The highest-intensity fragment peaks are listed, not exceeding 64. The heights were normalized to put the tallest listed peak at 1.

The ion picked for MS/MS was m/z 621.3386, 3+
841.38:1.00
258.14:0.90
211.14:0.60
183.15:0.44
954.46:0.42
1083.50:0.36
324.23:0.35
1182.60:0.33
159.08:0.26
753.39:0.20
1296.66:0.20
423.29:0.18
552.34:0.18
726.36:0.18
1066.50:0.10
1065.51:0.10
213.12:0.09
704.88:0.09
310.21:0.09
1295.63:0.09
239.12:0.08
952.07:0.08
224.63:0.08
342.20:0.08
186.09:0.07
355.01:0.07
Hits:
  TGVVPILVELDGDVNGHK - 99%
Molecular formula: C82H136N22O27
Theoretical neutral mass: 1860.9945 Da
Mass error: -0.3 ppm
Intensity explained: 87%
Bonds covered: 9 of 17
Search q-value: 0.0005
Protein match: Green fluorescent protein (GFP, P42212)
Neutral mass: 1860.994 Da
Residues the ladder does not order: T1-G2, G12-K18
Labelled peaks:
841.38:1.00 <y8>
258.14:0.90 <b3>
211.14:0.60 <int PI>
183.15:0.44 <int PI-CO>
954.46:0.42 <y9>
1083.50:0.36 <y10>
324.23:0.35 <int PIL>
1182.60:0.33 <y11>
159.08:0.26 <b2>
753.39:0.20 <y14^2>
1296.66:0.20 <unassigned>
423.29:0.18 <int VPIL>
552.34:0.18 <int PILVE>
726.36:0.18 <y7>
1066.50:0.10 <unassigned>
1065.51:0.10 <y10-H2O>
213.12:0.09 <unassigned>
704.88:0.09 <y13^2>
310.21:0.09 <int VPI>
1295.63:0.09 <unassigned>
239.12:0.08 <unassigned>
952.07:0.08 <unassigned>
224.63:0.08 <unassigned>
342.20:0.08 <int LVE>
186.09:0.07 <unassigned>
355.01:0.07 <unassigned>

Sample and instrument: The sample is from Flavobacterium johnsoniae. Experimental condition: strain: CJ1827 (streptomycin-resistant derivative of ATCC 17061); material: cell lysate; medium: Casitone Yeast Extract (CYE); extract: anti-GFP co-immunoprecipitation after DSSO cross-linking. The enzyme used for digestion was trypsin. For these measurements the instrument was Q Exactive Plus. Where isotope peaks gave a fragment's charge, it was converted to its singly charged m/z.